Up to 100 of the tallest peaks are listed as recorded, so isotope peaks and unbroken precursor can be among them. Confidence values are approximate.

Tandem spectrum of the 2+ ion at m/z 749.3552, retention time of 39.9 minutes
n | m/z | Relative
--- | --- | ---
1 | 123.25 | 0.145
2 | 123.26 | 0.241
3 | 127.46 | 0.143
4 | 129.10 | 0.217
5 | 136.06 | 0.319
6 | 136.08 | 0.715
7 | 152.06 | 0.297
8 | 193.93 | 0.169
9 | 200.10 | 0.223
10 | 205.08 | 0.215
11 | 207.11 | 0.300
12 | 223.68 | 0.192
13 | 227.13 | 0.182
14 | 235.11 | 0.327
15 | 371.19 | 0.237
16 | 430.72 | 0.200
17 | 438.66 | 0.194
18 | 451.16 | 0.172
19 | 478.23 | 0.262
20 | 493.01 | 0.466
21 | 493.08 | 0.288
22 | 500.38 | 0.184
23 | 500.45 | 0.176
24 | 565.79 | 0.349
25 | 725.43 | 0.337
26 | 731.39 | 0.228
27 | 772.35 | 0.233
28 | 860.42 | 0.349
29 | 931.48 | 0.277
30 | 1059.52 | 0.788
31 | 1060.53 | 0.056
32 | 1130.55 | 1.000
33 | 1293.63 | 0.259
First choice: RAVEFQEAQAYAD (0.99)
Elemental formula: C65H96N18O23 | Mass error: +4.2 ppm | Share of listed intensity explained: 54% | Backbone bonds with an ion: 6 of 12 | From protein: Ras-related protein Rab-5C (RAB5C, P51148) | Protein positions: 142-154 | Protein's organism: Homo sapiens | Observed mass: 1496.696 Da
Peak labels: 205.08 y2 | 731.39 b6 | 860.42 b7 | 430.72 b7++ | 931.48 b8 | 1059.52 b9 | 1130.55 b10 | 565.79 b10++ | 1293.63 b11 | 200.10 int(AQ) | 207.11 int(AY-CO) | 235.11 int(AY) | 136.08 imm. Y | 1060.53 b9 13C

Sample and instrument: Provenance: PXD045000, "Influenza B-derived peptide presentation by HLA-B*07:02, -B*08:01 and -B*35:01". Species of origin: Homo sapiens. Sample conditions: strain: C1R.B*35:01; material: B-lymphoblastoid cells; genotype: transfected with HLA-B*35:01; treatment: uninfected; extract: HLA class I peptides immunopurified with W6/32 antibody; fraction: pool 4. Note that the peptides were measured with no protease digestion. Analysis was carried out on Q Exactive.